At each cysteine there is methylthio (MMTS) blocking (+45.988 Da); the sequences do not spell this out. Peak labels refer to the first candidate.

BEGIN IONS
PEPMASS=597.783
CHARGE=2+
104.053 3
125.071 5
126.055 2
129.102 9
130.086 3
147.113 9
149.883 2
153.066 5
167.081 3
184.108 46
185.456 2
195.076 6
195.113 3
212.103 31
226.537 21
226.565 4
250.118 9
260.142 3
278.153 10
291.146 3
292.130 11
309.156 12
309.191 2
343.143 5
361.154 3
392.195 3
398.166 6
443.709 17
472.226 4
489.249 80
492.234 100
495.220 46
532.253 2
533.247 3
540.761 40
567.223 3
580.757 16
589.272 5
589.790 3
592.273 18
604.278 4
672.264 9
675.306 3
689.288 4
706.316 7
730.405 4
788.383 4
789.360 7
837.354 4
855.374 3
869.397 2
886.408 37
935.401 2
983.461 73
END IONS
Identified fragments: {"104.053": "Imm-M", "129.102": "y1-H2O+", "130.086": "y1-NH3+", "147.113": "y1+", "184.108": "a2+", "195.076": "b2-NH3+", "195.113": "internal PP", "212.103": "b2+", "260.142": "y2-H2O+", "278.153": "y2+", "291.146": "b3-H2O+", "292.130": "b3-NH3+", "309.156": "b3+", "343.143": "internal PNM", "392.195": "y3+", "398.166": "internal PNAD", "443.709": "y8++", "472.226": "y4-NH3+", "489.249": "y4+", "492.234": "y9++", "495.220": "internal PPNAD", "532.253": "y10-NH3++", "540.761": "y10++", "589.272": "precursor-NH3++", "592.273": "internal PPPNAD", "604.278": "y5+", "689.288": "b7-NH3+", "706.316": "b7+", "789.360": "y7+", "886.408": "y8+", "983.461": "y9+"}
First choice: NPPPNADPNMK (prob. 99%)
Modified residues: none
Monoisotopic mass: 1193.5499 Da
Explained intensity: 84%
Cleavages seen: 9 of 10
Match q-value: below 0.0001
Protein match: Far upstream element-binding protein 1 (FUBP1, Q96AE4)
Neutral mass: 1193.551 Da
Order not fixed by the main ion series: N5-A6

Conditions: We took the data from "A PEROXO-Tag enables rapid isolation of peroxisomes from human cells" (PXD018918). Source species: Homo sapiens. Conditions of this sample: strain: HEK293T; material: whole-cell lysate; extract: none (whole-cell digest); pool: Control-PEROXO and HA-PEROXO cells combined, high pH fractionated. The sample was digested using trypsin. The instrument was Q Exactive HF-X.